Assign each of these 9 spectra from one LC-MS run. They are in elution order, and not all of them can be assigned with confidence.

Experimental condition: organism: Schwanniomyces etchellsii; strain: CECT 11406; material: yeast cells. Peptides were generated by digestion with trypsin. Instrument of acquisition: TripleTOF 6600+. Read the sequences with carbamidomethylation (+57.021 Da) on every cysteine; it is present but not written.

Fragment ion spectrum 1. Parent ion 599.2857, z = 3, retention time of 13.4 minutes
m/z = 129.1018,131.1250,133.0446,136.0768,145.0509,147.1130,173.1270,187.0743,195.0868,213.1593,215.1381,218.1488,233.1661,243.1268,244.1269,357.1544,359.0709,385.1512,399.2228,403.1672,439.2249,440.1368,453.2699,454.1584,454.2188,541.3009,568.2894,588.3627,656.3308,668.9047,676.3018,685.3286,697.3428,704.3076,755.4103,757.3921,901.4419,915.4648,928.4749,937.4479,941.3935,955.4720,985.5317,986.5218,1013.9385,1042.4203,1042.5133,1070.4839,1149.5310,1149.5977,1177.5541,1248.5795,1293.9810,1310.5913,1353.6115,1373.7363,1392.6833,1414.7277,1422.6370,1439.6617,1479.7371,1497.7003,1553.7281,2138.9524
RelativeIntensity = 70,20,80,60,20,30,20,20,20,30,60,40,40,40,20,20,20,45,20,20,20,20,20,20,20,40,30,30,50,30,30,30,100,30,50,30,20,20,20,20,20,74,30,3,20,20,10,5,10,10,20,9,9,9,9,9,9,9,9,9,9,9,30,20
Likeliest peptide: ELCPFGHPTPANQEAK (strong)
Monoisotopic mass: 1794.8359 Da; Mass error: -0.4 ppm; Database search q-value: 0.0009
Fragment matches: y1 147.11; y2 218.15; y7 757.39; y9 955.47; y13²⁺ 697.34; y14 1553.73; b3 403.17; b6 704.31; y1-H2O 129.10; b3-H2O 385.15; a2 215.14; imm(C(cam)) 133.04

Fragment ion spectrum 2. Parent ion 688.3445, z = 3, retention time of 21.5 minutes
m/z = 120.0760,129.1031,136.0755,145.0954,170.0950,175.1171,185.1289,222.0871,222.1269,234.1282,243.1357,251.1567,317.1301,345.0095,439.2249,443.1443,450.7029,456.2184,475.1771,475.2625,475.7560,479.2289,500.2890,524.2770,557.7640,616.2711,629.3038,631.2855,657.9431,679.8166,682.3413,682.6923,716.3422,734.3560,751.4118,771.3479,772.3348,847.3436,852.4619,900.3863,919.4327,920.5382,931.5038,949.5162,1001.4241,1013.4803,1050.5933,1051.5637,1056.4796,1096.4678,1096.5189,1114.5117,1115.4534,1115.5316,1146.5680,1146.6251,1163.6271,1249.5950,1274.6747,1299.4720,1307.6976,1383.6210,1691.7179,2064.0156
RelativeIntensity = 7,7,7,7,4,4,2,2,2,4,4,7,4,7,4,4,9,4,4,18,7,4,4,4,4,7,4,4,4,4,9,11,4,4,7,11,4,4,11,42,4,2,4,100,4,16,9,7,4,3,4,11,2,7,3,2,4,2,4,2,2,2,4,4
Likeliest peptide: LHNYDGAELTPTSLNVYR (strong)
Monoisotopic mass: 2062.0120 Da; Mass error: -0.1 ppm; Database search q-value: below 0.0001
Fragment matches: y1 175.12; y6 751.41; y7 852.46; y8 949.52; y8²⁺ 475.26; y10 1163.63; b7 771.35; b8 900.39; b8²⁺ 450.70; b9 1013.48; b10 1114.51; b10²⁺ 557.76; y8-H2O 931.50; y10-NH3 1146.63; y11-H2O 1274.67; b10-H2O 1096.52; prec-H2O³⁺ 682.34; int. EL 243.14; imm(Y) 136.08

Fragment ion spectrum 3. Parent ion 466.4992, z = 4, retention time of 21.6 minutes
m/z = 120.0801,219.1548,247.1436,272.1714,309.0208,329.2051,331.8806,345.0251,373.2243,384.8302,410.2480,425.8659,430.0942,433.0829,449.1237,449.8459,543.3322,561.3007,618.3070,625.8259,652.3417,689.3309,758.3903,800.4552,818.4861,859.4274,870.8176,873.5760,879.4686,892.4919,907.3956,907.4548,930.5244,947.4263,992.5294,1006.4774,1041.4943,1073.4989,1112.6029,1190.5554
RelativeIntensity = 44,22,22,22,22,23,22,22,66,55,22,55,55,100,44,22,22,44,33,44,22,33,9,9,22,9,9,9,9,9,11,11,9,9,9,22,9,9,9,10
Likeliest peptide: VFGPDKFTNVTNGITPR (strong)
Monoisotopic mass: 1861.9686 Da; Mass error: -0.5 ppm; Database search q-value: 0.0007
Fragment matches: y2 272.17; y3 373.22; y5 543.33; b2 247.14; b13²⁺ 689.33; imm(F) 120.08

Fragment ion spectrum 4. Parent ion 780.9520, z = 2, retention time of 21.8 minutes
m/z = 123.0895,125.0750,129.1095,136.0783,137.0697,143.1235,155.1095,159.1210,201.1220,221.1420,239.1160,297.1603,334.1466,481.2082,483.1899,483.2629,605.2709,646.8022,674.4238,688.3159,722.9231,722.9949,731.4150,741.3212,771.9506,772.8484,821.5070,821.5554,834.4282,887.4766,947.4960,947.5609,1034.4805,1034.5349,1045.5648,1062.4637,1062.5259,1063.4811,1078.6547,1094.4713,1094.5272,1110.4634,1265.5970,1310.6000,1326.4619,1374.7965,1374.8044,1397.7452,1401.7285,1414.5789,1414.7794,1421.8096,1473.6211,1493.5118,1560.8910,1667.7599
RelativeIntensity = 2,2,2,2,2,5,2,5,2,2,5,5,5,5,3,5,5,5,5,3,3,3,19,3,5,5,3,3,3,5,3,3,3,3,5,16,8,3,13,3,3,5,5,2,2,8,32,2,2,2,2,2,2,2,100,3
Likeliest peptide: VSPAQKEFILTSLK (strong)
Monoisotopic mass: 1559.8923 Da; Mass error: -1.8 ppm; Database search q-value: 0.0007
Fragment matches: y7 821.51; y9 1078.65; y12 1374.80; y13²⁺ 731.42; b5 483.26; b8 887.48; b13 1414.78; b13-NH3 1397.75; prec-H2O²⁺ 771.95; prec 1560.89

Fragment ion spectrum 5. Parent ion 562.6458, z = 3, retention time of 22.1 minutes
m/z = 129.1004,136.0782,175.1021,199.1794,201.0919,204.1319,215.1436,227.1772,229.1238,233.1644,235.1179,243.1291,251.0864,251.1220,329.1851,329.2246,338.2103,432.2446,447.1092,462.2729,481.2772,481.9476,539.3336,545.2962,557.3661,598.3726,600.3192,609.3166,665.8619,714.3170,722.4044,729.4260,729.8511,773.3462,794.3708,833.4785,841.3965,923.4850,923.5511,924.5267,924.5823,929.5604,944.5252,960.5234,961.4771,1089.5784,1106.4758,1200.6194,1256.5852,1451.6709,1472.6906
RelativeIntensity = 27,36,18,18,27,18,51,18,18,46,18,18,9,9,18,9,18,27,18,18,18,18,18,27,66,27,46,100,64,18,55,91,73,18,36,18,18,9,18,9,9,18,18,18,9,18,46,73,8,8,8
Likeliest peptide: EILIQCSLPSIKER (strong)
Monoisotopic mass: 1684.9182 Da; Mass error: -1.6 ppm; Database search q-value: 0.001
Fragment matches: y6 729.43; y9 1089.58; y9²⁺ 545.30; y10²⁺ 609.32; y11²⁺ 665.86; y12²⁺ 722.40; b2 243.13; y10-NH3 1200.62; y10-H2O²⁺ 600.32; b3-H2O 338.21

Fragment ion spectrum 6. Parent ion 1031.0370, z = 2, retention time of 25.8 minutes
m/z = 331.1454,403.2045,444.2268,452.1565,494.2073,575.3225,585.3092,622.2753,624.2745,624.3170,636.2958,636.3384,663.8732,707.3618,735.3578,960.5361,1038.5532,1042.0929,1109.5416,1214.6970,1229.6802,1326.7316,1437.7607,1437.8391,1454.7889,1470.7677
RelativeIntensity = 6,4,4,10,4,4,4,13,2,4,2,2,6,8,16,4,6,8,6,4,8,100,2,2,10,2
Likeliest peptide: IGICYQPPTAITGSELAAAK (strong)
Monoisotopic mass: 2060.0612 Da; Mass error: -0.9 ppm; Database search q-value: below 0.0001
Fragment matches: y10 960.54; y13 1229.68; y14 1326.73; y14²⁺ 663.87; y15 1454.79; b4 444.23; b6 735.36; y15-NH3 1437.76; a6 707.36; int. GIC 331.15; int. GICY 494.21

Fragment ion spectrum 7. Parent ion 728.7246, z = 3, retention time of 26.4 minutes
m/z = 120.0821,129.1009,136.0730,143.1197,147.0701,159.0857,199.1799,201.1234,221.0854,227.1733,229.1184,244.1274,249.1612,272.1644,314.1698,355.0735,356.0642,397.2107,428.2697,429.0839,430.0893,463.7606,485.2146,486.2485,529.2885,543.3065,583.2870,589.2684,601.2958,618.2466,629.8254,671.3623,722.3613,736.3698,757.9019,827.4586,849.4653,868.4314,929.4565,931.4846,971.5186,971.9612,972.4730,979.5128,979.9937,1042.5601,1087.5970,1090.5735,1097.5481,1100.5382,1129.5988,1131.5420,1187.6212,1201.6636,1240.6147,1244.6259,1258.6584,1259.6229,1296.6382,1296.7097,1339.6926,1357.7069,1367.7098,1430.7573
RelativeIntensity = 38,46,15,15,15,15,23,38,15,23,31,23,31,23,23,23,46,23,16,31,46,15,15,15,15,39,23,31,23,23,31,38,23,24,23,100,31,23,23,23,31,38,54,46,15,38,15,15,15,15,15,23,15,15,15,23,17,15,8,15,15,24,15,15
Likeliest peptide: LINMEKELASEVVGQPEAVK (strong)
Monoisotopic mass: 2183.1508 Da; Mass error: +0.5 ppm; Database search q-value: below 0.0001
Fragment matches: y5 543.31; y5²⁺ 272.16; y6 671.36; y8 827.46; y9²⁺ 463.76; y18²⁺ 979.51; b2 227.17; b5 601.30; b8 971.52; b9 1042.56; b10 1129.60; b11 1258.66; b11²⁺ 629.83; b12 1357.71; y1-H2O 129.10; b5-H2O 583.29; b11-H2O 1240.61; b12-H2O 1339.69; a2 199.18; int. ELA 314.17

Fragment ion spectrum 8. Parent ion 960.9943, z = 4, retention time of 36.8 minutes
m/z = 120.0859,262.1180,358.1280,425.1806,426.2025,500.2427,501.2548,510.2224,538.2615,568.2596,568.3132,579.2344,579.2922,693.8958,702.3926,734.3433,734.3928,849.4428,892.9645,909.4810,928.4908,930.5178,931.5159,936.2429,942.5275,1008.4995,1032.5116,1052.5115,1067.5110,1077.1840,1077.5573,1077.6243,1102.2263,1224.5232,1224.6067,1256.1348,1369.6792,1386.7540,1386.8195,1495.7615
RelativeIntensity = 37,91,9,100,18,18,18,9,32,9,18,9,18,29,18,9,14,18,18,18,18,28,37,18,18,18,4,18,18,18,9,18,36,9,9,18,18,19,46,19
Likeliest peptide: FNYIPIDLQQVHQEDALACAQPLVFDLDKQLAK (weak)
Fragment matches: y8 930.52; y12²⁺ 693.90; b2 262.12; b3 425.18; b4 538.26

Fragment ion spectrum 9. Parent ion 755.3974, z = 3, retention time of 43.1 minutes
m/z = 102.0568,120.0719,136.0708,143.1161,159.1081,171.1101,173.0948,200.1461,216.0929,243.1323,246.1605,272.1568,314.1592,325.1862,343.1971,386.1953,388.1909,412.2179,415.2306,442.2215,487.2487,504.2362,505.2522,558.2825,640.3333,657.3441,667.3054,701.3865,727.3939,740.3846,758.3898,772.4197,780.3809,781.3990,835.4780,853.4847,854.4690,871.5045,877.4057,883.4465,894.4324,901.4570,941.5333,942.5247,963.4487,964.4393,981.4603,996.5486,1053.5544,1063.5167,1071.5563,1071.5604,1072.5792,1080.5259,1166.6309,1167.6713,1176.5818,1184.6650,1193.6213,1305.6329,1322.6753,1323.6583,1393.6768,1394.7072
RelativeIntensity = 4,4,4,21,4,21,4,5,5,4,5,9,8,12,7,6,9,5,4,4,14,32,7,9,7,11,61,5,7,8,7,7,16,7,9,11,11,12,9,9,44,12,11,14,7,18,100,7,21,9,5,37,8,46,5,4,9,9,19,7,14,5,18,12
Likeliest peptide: AVTASQVTIAEIVSNLYEEAR (very strong)
Monoisotopic mass: 2263.1696 Da; Mass error: +0.3 ppm; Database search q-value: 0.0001
Fragment matches: y2 246.16; y4 504.24; y5 667.31; y6 780.38; y7 894.43; y8 981.46; y9 1080.53; y10 1193.62; y11 1322.68; y12 1393.68; b2 171.11; b3 272.16; b4 343.20; b6 558.28; b7 657.34; b8 758.39; b9 871.50; b10 942.52; b11 1071.56; b12 1184.67; y7-NH3 877.41; y8-H2O 963.45; y8-NH3 964.44; y9-NH3 1063.52; y10-NH3 1176.58; y11-NH3 1305.63; b4-H2O 325.19; b5-H2O 412.22; b7-NH3 640.33; b8-H2O 740.38; b9-H2O 853.48; b9-NH3 854.47; b11-H2O 1053.55; b12-H2O 1166.63; a2 143.12; int. EI 243.13